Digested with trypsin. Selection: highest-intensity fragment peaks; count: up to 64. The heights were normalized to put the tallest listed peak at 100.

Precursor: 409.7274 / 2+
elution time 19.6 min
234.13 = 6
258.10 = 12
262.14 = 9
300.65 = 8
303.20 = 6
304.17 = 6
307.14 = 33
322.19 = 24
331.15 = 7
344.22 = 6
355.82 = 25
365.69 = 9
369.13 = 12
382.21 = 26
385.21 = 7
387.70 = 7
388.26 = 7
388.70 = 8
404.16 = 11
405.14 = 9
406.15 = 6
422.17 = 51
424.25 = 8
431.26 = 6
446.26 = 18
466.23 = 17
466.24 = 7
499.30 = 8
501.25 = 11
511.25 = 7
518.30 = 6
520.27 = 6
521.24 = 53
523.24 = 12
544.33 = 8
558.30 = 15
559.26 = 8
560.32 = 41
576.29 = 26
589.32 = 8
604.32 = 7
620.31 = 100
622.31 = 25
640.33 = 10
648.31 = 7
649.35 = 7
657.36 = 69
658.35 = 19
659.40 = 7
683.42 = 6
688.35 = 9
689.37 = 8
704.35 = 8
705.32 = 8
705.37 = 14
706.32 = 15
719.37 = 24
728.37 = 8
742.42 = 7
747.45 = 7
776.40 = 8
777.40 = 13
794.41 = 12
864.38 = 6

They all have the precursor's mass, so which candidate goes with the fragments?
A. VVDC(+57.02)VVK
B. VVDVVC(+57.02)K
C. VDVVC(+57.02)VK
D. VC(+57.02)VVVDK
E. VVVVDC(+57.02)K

E
Matched b and y ions per candidate: 2 for A, 3 for B, 1 for C, 2 for D and 5 for E.

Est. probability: 99%
Fragment ions: 307.14 (y2) | 404.16 (y3-H2O) | 405.14 (y3-NH3) | 422.17 (y3) | 521.24 (y4) | 620.31 (y5) | 719.37 (y6)